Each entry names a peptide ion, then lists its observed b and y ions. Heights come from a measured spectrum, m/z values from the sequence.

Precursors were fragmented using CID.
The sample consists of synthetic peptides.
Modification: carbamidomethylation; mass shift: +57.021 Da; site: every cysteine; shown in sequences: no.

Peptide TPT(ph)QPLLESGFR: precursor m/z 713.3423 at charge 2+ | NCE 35
322.187	70	y2
354.687	20	y6++
379.209	50	y3
380.122	30	b3
411.229	330	y7++
459.756	100	y8++
466.241	250	y4
508.180	190	b4
523.785	20	y9++
595.283	180	y5
605.233	40	b5
614.292	70	y10++
662.818	80	y11++
708.367	40	y6
821.452	90	y7
831.401	20	b7
918.504	999	y8
960.444	20	b8
1046.563	110	y9
1047.476	60	b9
1227.577	20	y10

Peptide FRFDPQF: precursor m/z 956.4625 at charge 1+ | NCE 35
451.245	30	b3
566.272	999	b4
791.383	90	b6
809.394	40	y6

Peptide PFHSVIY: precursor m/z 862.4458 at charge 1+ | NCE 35
382.187	80	b3
469.219	70	b4
481.266	20	y4
568.288	420	b5
618.325	110	y5
681.372	999	b6
765.393	10	y6

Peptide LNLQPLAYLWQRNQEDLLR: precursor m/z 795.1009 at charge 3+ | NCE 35
228.134	10	b2
341.218	30	b3
469.277	40	b4
679.414	20	b6
735.894	20	y11++
817.426	40	y12++
909.487	10	y14++
958.013	999	y15++
1022.042	180	y16++
1078.584	210	y17++
1135.606	20	y18++

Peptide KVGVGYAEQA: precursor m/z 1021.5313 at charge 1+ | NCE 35
384.261	70	b4
418.193	30	y4
441.282	10	b5
604.345	170	b6
638.278	100	y6
675.382	300	b7
737.346	70	y7
794.368	370	y8
804.425	999	b8
893.436	290	y9
932.484	819	b9

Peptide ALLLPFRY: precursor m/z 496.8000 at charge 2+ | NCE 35
182.081	20	y1
185.128	110	b2
291.655	40	y4++
298.213	350	b3
404.739	100	y6++
406.263	40	b7++
411.297	509	b4
485.251	20	y3
582.303	999	y4
695.388	240	y5
808.472	200	y6
811.519	30	b7

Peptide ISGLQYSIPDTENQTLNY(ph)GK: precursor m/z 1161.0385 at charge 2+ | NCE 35
447.164	10	y3
499.287	10	b5
561.207	30	y4
662.351	30	b6
674.291	20	y5
681.782	20	y11++
730.309	10	y12++
749.383	40	b7
775.339	40	y6
862.467	150	b8
1017.440	40	y8
1060.980	20	y18++
1074.547	20	b10
1247.530	50	y10
1362.557	30	y11
1459.610	999	y12
1546.738	20	b14
1572.694	70	y13
1659.726	80	y14
1760.870	20	b16
1822.790	40	y15
1874.913	10	b17

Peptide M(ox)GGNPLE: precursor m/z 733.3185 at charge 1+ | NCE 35
261.145	30	y2
262.086	20	b3
358.197	340	y3
376.129	420	b4
472.240	70	y4
473.181	40	b5
529.262	20	y5
586.283	999	y6

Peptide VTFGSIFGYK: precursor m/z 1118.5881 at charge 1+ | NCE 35
348.192	20	b3
367.198	140	y3
405.213	90	b4
492.245	30	b5
514.266	999	y4
605.329	50	b6
627.350	230	y5
714.382	160	y6
752.398	50	b7
771.404	400	y7
809.419	60	b8
918.472	659	y8
972.483	100	b9
1019.520	160	y9

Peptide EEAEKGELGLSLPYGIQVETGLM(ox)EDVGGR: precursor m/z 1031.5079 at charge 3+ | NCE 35
289.162	20	y3
322.648	10	b6++
387.169	20	b7++
388.230	70	y4
390.171	70	y7++
443.711	40	b8++
459.172	40	b4
472.222	20	b9++
475.224	20	y9++
503.257	80	y5
525.748	40	y10++
528.764	30	b10++
572.280	50	b11++
587.267	40	b5
590.269	30	y11++
628.822	30	b12++
632.300	180	y6
639.803	40	y12++
644.289	40	b6
677.348	30	b13++
703.833	60	y13++
760.375	60	y14++
773.331	150	b7
779.335	260	y7
787.391	130	b15++
788.885	80	y15++
843.933	150	b16++
870.417	120	y16++
886.415	280	b8
892.419	200	y8
907.962	210	b17++
918.943	999	y17++
943.437	180	b9
949.441	639	y9
957.496	350	b18++
975.485	270	y18++
1019.002	290	y19++
1022.018	160	b19++
1050.488	280	y10
1056.521	310	b10
1072.542	80	b20++
1075.544	80	y20++
1104.054	160	y21++
1143.553	290	b11
1157.594	120	b22++
1160.596	60	y22++
1179.531	390	y11
1225.118	60	y23++
1231.112	100	b23++
1253.628	40	y24++
1256.637	859	b12
1278.599	270	y12
1295.633	70	b24++
1317.676	90	y25++
1353.147	90	b25++
1353.690	100	b13
1382.197	70	y26++
1402.681	190	b26++
1406.658	200	y13
1417.716	80	y27++
1431.192	70	b27++
1459.702	90	b28++
1516.753	110	b14
1519.742	40	y14
1573.774	30	b15
1576.764	80	y15
1686.859	150	b16
1739.827	10	y16
1836.880	40	y17
1913.985	10	b18

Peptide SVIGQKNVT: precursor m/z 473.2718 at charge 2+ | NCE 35
187.108	210	b2
219.134	30	y2
300.192	130	b3
307.187	20	b6++
357.213	50	b4
364.208	100	b7++
380.222	719	y7++
413.743	999	b8++
429.756	10	y8++
461.272	80	y4
485.272	50	b5
589.330	70	y5
613.367	40	b6
646.352	420	y6
727.410	170	b7
759.436	460	y7
826.478	539	b8

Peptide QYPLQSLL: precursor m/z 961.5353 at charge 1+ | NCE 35
292.129	10	b2
460.277	40	y4
502.266	80	b4
630.325	130	b5
670.413	999	y6
717.357	110	b6
830.441	609	b7
833.477	30	y7

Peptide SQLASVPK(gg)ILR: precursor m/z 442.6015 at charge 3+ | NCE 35
175.119	20	y1
216.098	160	b2
288.203	30	y2
329.182	50	b3
370.742	999	y5++
400.219	30	b4
401.287	60	y3
420.277	70	y6++
463.259	40	b8++
487.251	30	b5
499.311	200	y8++
555.853	509	y9++
586.320	90	b6
643.425	20	y4
740.478	100	y5